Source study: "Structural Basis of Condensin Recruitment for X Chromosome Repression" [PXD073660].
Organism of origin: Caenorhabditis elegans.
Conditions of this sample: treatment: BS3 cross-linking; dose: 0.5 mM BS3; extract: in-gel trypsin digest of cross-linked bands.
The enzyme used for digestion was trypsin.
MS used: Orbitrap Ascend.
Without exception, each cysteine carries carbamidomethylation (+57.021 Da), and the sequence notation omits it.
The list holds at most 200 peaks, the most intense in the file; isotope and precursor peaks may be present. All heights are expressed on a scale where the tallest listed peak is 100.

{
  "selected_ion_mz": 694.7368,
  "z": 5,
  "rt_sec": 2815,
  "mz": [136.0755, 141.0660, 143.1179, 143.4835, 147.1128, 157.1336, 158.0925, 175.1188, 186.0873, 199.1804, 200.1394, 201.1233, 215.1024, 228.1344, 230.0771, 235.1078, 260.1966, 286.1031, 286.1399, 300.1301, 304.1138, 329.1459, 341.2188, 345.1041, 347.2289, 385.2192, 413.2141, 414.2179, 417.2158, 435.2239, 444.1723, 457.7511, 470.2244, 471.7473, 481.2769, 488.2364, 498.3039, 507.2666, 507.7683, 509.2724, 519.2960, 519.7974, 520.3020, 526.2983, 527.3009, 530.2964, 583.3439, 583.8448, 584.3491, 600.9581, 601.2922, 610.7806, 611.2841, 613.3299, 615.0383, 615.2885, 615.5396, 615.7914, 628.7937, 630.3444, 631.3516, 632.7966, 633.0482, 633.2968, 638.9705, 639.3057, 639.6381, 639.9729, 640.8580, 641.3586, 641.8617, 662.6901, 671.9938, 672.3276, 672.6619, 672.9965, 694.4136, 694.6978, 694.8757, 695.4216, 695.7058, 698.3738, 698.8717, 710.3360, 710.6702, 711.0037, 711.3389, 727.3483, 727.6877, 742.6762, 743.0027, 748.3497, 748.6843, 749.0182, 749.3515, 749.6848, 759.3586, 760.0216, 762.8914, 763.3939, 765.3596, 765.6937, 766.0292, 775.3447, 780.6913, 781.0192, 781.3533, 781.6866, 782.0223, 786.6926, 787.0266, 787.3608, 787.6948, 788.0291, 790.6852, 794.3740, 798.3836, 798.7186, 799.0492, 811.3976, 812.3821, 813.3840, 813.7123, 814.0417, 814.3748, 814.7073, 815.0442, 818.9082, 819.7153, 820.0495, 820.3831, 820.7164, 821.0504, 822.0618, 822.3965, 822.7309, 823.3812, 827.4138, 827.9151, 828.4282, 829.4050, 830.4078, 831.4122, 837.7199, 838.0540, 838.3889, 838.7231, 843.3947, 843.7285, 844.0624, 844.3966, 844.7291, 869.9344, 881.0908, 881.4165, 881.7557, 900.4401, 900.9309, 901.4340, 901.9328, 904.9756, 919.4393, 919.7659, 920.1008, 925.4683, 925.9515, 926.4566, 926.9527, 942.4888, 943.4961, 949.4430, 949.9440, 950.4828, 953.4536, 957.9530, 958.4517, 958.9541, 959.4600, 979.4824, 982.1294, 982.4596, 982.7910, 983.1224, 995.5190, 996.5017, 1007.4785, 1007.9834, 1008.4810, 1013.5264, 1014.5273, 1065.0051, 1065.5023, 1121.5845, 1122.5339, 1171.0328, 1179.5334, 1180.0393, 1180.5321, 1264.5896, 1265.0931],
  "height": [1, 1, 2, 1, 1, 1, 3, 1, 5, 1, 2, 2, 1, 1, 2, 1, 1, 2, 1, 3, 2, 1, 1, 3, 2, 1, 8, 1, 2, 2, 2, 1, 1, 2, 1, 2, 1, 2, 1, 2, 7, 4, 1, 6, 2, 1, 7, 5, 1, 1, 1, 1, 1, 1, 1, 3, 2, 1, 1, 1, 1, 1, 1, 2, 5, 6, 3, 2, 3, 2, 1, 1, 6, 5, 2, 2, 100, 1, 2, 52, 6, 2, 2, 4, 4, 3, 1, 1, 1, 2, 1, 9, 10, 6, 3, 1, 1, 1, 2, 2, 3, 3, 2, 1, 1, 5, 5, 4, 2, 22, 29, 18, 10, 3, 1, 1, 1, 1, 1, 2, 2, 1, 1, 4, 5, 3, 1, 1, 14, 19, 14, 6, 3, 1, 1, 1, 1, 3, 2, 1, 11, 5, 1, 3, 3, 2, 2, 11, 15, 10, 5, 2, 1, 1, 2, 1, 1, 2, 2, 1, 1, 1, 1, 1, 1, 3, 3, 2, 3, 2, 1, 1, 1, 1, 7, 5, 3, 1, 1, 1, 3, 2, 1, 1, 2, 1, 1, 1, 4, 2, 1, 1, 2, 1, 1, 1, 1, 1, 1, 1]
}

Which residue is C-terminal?
Arginine, i.e. R.

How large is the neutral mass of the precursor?
Mass (neutral) 3468.648 Da, computed as (m/z − 1.00728) × 5.

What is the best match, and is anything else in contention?
NANLISTDIAVDNDVNM[Oxidation]EEDDKPGPSRPATVR
Est. probability: 99%
Runners-up: none close

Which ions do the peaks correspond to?
y1 +R (175.1188), y10(2+) (519.2960), y11(2+) +K (583.3439), y12(2+) +D (640.8580), y13(2+) +D (698.3738), y14(2+) +E (762.8914), y15(2+) +E (827.4138), y16(2+) +M[Oxidation] (900.9309), y16(3+) (600.9581), y17(2+) +N (957.9530), y17(3+) (638.9705), y18(2+) +V (1007.4785), y18(3+) (671.9938), y19(2+) +D (1065.0051), y19(3+) (710.3360), y20(3+) +N (748.3497), y21(2+) +D (1179.5334), y21(3+) (786.6926), y22(3+) +V (819.7153), y23(2+) +A (1264.5896), y23(3+) (843.3947), y24(3+) +I (881.0908), y25(3+) +D (919.4393), y27(3+) +ST (982.1294), b2 +NA (186.0873), b3 +N (300.1301), b4 +L (413.2141), b5 +I (526.2983), b6 +S (613.3299), b8 +TD (829.4050), b9 +I (942.4888), b10 +A (1013.5264), y7-NH3(2+) (385.2192), y17-CH4SO(2+) (925.9515), y17-NH3(2+) (949.4430), b5-NH3 (509.2724), b8-H2O (811.3976), b8-NH3 (812.3821), b9-NH3 (925.4683), b10-H2O (995.5190), b10-NH3 (996.5017), a2 (158.0925), a5 (498.3039), internal NL-CO (200.1394), internal IS (201.1233), internal VD (215.1024), internal NL (228.1344), internal DN (230.0771), internal STD-H2O (286.1031), internal AVD (286.1399), internal STD (304.1138), internal VDN (329.1459), internal NLI (341.2188), internal DND (345.1041), internal VDND (444.1723), b4 iso1 (414.2179), y10(2+) iso1 (519.7974), y10(2+) iso2 (520.3020), b5 iso1 (527.3009), y11(2+) iso1 (583.8448), y11(2+) iso2 (584.3491), y16(3+) iso1 (601.2922), y17(3+) iso1 (639.3057), y17(3+) iso2 (639.6381), y17(3+) iso3 (639.9729), y12(2+) iso1 (641.3586), y12(2+) iso2 (641.8617), y18(3+) iso1 (672.3276), y18(3+) iso2 (672.6619), y18(3+) iso3 (672.9965), y13(2+) iso1 (698.8717), y19(3+) iso1 (710.6702), y19(3+) iso2 (711.0037), y19(3+) iso3 (711.3389), y20(3+) iso1 (748.6843), y20(3+) iso2 (749.0182), y20(3+) iso3 (749.3515), y14(2+) iso1 (763.3939), y21(3+) iso1 (787.0266), y21(3+) iso2 (787.3608), y21(3+) iso3 (787.6948), b8-NH3 iso1 (813.3840), y22(3+) iso1 (820.0495), y22(3+) iso2 (820.3831), y22(3+) iso3 (820.7164), y15(2+) iso1 (827.9151), b8 iso1 (830.4078), b8 iso2 (831.4122), y23(3+) iso1 (843.7285), y23(3+) iso2 (844.0624), y23(3+) iso3 (844.3966), y16(2+) iso1 (901.4340), y16(2+) iso2 (901.9328), y25(3+) iso1 (919.7659), y25(3+) iso2 (920.1008), y17-CH4SO(2+) iso1 (926.4566), y17-CH4SO(2+) iso2 (926.9527), b9 iso1 (943.4961), y17-NH3(2+) iso1 (949.9440), y17(2+) iso1 (958.4517), y17(2+) iso2 (958.9541), y17(2+) iso3 (959.4600), y27(3+) iso1 (982.4596), y27(3+) iso2 (982.7910), y27(3+) iso3 (983.1224), y18(2+) iso1 (1007.9834), y18(2+) iso2 (1008.4810), b10 iso1 (1014.5273), y19(2+) iso1 (1065.5023), y21(2+) iso1 (1180.0393), y21(2+) iso2 (1180.5321), y23(2+) iso1 (1265.0931)